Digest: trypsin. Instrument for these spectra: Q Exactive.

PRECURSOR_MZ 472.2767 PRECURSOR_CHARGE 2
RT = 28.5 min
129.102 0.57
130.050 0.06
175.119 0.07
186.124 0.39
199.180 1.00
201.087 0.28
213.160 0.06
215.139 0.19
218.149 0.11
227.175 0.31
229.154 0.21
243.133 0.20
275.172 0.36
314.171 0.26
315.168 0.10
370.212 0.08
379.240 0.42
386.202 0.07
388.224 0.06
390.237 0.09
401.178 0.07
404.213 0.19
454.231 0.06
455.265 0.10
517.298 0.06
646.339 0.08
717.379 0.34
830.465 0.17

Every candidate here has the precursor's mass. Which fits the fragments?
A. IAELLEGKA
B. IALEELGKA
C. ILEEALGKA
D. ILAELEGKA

ILAELEGKA, labeled D. Matched b and y ion counts: 6 for A, 5 for B, 5 for C and 8 for D.

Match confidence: very high
Fragment assignments: int(GK) = 186.124, a2 = 199.180, int(AE) = 201.087, int(EL-CO) = 215.139, y2 = 218.149, b2 = 227.175, int(EL) = 243.133, y3 = 275.172, int(LAE) = 314.171, int(EGK) = 315.168, y4-H2O = 386.202, y4 = 404.213, y5 = 517.298, y6 = 646.339, y7 = 717.379, y8 = 830.465